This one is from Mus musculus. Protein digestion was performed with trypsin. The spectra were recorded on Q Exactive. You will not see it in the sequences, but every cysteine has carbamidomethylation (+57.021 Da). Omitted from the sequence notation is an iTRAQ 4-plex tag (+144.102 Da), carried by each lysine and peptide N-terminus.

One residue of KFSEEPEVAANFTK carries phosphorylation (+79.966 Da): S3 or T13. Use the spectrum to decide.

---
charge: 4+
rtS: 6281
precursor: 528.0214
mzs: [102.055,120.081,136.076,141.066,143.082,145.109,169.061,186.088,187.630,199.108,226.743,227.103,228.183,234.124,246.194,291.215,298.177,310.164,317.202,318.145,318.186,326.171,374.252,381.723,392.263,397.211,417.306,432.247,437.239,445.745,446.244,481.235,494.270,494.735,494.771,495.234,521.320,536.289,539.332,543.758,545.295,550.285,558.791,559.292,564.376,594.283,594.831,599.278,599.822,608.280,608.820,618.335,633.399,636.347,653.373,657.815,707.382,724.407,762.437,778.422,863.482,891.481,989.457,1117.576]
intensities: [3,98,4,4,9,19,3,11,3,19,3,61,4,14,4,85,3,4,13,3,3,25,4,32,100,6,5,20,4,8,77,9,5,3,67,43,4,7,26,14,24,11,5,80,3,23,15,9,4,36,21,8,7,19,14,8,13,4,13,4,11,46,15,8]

It is S3, and not T13, that fits y2 at 392.263, b5 2+ at 495.234 and b7 2+ at 608.280. Modification site S3, peptide KFS[Phospho]EEPEVAANFTK.

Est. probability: 99%
Interpreted peaks:
Imm-E	102.055
Imm-F	120.081
int. AA	143.082
tag ion	145.109
int. AN	186.088
y2-H2O 2+	187.630
int. EP-CO	199.108
int. EP	227.103
y1	291.215
b3-H3PO4 2+	317.202
y4-H2O 2+	318.186
int. PEV	326.171
y2-H2O	374.252
b4-H3PO4 2+	381.723
y2	392.263
int. PEVA	397.211
b1	417.306
b5-H3PO4 2+	446.244
b6-H3PO4 2+	494.771
b5 2+	495.234
y3-H2O	521.320
y3	539.332
b6 2+	543.758
b7-H3PO4 2+	559.292
b2	564.376
b7-H2O 2+	599.278
b7 2+	608.280
b8-H3PO4 2+	608.820
b3-H3PO4	633.399
y4-NH3	636.347
y4	653.373
b8 2+	657.815
y5-NH3	707.382
y5	724.407
b4-H3PO4	762.437
y6-NH3	778.422
b5-H3PO4	891.481
b5	989.457
b7-H3PO4	1117.576